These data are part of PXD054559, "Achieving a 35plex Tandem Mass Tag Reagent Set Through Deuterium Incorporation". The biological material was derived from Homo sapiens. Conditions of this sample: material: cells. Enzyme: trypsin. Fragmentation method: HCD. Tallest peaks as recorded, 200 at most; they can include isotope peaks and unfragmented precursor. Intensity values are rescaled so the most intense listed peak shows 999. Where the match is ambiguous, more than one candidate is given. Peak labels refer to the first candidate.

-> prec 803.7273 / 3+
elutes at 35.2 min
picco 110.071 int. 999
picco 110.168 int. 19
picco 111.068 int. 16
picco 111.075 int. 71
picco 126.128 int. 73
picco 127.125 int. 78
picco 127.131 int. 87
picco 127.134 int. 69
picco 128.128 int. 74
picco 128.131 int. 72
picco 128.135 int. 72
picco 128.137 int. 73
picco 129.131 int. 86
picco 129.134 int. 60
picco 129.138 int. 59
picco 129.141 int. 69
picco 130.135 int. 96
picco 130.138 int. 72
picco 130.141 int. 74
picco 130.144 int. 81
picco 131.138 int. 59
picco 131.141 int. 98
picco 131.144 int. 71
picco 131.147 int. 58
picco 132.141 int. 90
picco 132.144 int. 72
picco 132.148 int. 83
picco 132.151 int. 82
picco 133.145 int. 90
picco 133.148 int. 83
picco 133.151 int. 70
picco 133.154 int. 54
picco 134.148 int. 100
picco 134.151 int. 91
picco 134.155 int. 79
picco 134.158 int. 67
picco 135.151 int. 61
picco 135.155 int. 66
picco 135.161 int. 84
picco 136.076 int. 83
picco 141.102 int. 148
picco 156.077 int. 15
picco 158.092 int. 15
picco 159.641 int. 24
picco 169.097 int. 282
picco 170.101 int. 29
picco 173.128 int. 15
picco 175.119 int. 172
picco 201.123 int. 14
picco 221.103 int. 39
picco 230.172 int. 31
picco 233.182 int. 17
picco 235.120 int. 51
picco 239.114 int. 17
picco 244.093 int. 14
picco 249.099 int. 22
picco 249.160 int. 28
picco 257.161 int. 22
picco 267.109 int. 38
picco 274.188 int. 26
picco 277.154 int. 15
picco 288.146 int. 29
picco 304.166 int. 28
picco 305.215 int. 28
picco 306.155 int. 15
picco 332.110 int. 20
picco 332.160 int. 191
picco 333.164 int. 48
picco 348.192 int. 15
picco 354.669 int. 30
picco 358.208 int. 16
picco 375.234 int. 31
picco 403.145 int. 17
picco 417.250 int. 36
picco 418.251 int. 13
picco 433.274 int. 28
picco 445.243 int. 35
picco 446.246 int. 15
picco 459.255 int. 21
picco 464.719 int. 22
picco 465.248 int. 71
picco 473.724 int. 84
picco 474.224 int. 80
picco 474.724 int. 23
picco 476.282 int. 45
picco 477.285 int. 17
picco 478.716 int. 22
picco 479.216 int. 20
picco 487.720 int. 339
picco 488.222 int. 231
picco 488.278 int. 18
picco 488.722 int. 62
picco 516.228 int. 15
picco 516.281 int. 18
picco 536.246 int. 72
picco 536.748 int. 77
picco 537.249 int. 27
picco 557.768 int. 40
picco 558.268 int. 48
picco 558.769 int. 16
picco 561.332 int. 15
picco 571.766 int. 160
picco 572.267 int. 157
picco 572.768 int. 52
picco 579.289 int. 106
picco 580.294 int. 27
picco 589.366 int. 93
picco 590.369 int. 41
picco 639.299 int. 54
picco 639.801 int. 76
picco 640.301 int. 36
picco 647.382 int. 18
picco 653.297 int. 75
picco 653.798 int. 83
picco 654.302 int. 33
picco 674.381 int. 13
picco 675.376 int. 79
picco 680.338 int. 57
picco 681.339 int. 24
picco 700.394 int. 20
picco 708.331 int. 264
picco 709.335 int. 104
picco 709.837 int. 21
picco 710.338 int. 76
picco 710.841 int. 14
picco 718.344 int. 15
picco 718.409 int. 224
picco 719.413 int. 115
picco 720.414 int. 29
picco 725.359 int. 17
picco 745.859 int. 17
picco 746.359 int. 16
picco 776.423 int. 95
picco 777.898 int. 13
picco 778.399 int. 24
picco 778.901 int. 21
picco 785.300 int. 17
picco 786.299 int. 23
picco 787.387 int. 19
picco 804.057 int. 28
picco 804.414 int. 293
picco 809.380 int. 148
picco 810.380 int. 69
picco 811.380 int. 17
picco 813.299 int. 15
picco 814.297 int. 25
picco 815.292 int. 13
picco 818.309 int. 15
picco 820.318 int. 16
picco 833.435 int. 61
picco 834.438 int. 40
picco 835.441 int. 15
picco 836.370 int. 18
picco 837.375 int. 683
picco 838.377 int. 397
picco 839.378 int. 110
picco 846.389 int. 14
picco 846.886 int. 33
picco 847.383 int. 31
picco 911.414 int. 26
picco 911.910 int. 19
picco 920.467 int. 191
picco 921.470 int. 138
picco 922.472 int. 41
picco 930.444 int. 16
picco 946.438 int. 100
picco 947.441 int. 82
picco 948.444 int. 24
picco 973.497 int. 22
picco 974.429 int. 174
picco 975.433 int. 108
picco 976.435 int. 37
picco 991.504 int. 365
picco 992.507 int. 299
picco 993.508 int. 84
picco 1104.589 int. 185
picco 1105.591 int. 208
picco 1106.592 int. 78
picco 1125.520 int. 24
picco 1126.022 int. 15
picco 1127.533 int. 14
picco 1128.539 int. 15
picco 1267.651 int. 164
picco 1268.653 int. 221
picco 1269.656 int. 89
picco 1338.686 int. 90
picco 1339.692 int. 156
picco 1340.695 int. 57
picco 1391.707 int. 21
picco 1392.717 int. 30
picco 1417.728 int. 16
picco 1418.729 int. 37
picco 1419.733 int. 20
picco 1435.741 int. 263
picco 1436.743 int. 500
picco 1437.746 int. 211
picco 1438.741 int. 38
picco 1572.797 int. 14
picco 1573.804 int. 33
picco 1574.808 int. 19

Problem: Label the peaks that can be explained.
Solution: 110.071 -> imm. H | 837.375 -> b4 | 838.377 -> b4 iso1 | 991.504 -> y9 | 487.720 -> b5++ | 992.507 -> y9 iso1 | 169.097 -> PA internal | 708.331 -> b3 | 1435.741 -> y13 | 488.222 -> b5++ iso1 | 718.409 -> y6 | 1268.653 -> y11 iso1 | 1105.591 -> y10 iso1 | 332.160 -> PAY internal | 920.467 -> y8 | 1104.589 -> y10 | 974.429 -> b5 | 175.119 -> y1 | 1267.651 -> y11 | 571.766 -> b7++ | 572.267 -> b7++ iso1 | 809.380 -> a4 | 141.102 -> PA-CO internal | 921.470 -> y8 iso1 | 719.413 -> y6 iso1 | 839.378 -> b4 iso2 | 975.433 -> b5 iso1 | 579.289 -> b2 | 709.335 -> b3 iso1 | 134.148 -> reporter | 946.438 -> a5 | 131.141 -> reporter | 130.135 -> reporter | 589.366 -> y5 | 134.151 -> reporter | 132.141 -> reporter | 1338.686 -> y12 | 133.145 -> reporter | 1269.656 -> y11 iso2 | 127.131 -> reporter | 129.131 -> reporter | 135.161 -> reporter | 993.508 -> y9 iso2 | 132.148 -> reporter | 136.076 -> imm. Y | 653.798 -> b8++ iso1 | 133.148 -> reporter | 947.441 -> a5 iso1 | 132.151 -> reporter | 130.144 -> reporter | 134.155 -> reporter | 127.125 -> reporter | 1106.592 -> y10 iso2 | 536.748 -> b6++ iso1 | 710.338 -> b3 iso2 | 653.297 -> b8++ | 128.128 -> reporter | 130.141 -> reporter | 126.128 -> reporter | 128.137 -> reporter | 536.246 -> b6++ | 132.144 -> reporter | 130.138 -> reporter | 128.131 -> reporter | 128.135 -> reporter | 465.248 -> b1 | 111.075 -> imm. H iso1 | 131.144 -> reporter | 133.151 -> reporter | 810.380 -> a4 iso1 | 127.134 -> reporter | 129.141 -> reporter | 134.158 -> reporter | 135.155 -> reporter | 488.722 -> b5++ iso2 | 135.151 -> reporter | 833.435 -> y7 | 129.134 -> reporter | 129.138 -> reporter | 131.138 -> reporter | 131.147 -> reporter | 680.338 -> a3 | 133.154 -> reporter | 572.768 -> b7++ iso2 | 235.120 -> HP internal | 333.164 -> PAY internal iso1 | 476.282 -> y4 | 590.369 -> y5 iso1 | 922.472 -> y8 iso2 | 834.438 -> y7 iso1 | 267.109 -> EH internal | 976.435 -> b5 iso2 | 445.243 -> PAYL internal | 654.302 -> b8++ iso2 | 375.234 -> y3 | 720.414 -> y6 iso2 | 170.101 -> PA internal iso1 | 305.215 -> intact tag | 249.160 -> YL-CO internal | 580.294 -> b2 iso1 | 537.249 -> b6++ iso2 | 274.188 -> y2 | 681.339 -> a3 iso1 | 948.444 -> a5 iso2 | 778.399 -> y14-H2O++ iso1 | 249.099 -> EH-H2O internal | 973.497 -> y9-H2O | 257.161 -> y2-NH3 | 478.716 -> b5-H2O++ | 459.255 -> y4-NH3 | 778.901 -> y14-H2O++ iso2 | 700.394 -> y6-H2O | 479.216 -> b5-H2O++ iso1 | 332.110 -> SDE internal | 516.281 -> PAYLA internal | 239.114 -> EH-CO internal | 811.380 -> a4 iso2 | 477.285 -> y4 iso1 | 403.145 -> ASDE internal | 358.208 -> y3-NH3 | 1417.728 -> y13-H2O | 446.246 -> PAYL internal iso1 | 173.128 -> TV-CO internal | 277.154 -> YL internal | 306.155 -> HPA internal | 835.441 -> y7 iso2 | 158.092 -> y1-NH3 | 348.192 -> AYL internal | 244.093 -> NE internal | 1572.797 -> y14 | 846.389 -> b12++ | 201.123 -> TV internal | 777.898 -> y14-H2O++

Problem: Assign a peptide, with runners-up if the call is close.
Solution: {"[TMTpro]-C[Carbamidomethyl]NEEHPAYLASDEITTVR": "almost certain"}